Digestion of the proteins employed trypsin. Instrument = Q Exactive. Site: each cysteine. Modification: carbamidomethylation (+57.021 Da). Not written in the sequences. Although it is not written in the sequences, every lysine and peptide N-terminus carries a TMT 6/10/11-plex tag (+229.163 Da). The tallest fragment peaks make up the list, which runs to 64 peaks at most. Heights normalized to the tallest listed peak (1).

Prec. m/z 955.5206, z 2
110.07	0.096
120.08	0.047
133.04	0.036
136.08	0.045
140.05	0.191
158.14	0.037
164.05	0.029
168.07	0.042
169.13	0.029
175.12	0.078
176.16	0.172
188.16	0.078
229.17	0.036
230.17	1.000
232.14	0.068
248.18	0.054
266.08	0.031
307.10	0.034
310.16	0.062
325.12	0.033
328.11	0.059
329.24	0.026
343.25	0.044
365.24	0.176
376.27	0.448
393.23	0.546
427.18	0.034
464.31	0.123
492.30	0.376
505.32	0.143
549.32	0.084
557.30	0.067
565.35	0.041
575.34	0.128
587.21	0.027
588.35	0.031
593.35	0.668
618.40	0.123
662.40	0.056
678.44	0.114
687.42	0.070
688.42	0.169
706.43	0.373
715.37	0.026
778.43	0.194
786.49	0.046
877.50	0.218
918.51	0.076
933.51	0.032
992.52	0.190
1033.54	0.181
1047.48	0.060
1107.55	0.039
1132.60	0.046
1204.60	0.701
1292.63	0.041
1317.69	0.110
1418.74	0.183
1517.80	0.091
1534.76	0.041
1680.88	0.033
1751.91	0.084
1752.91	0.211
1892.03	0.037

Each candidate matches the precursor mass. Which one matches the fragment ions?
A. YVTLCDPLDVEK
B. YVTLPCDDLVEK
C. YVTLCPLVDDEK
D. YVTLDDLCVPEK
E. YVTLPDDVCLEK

Answer: E, YVTLPDDVCLEK. Ion types: b and y; matched: 11 for A, 12 for B, 11 for C, 11 for D and 20 for E.

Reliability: very strong
Assignments: 133.04 (imm(C(cam))), 136.08 (imm(Y)), 230.17 (tag ion), 328.11 (int(PDD)), 365.24 (a1), 376.27 (y1), 393.23 (b1), 427.18 (int(PDDV)), 464.31 (a2), 492.30 (b2), 505.32 (y2), 565.35 (a3), 575.34 (b3-H2O), 587.21 (int(PDDVC)), 593.35 (b3), 618.40 (y3), 678.44 (a4), 688.42 (b4-H2O), 706.43 (b4), 778.43 (y4), 877.50 (y5), 918.51 (b6), 992.52 (y6), 1033.54 (b7), 1107.55 (y7), 1132.60 (b8), 1204.60 (y8), 1292.63 (b9), 1317.69 (y9), 1418.74 (y10), 1517.80 (y11), 1534.76 (b11)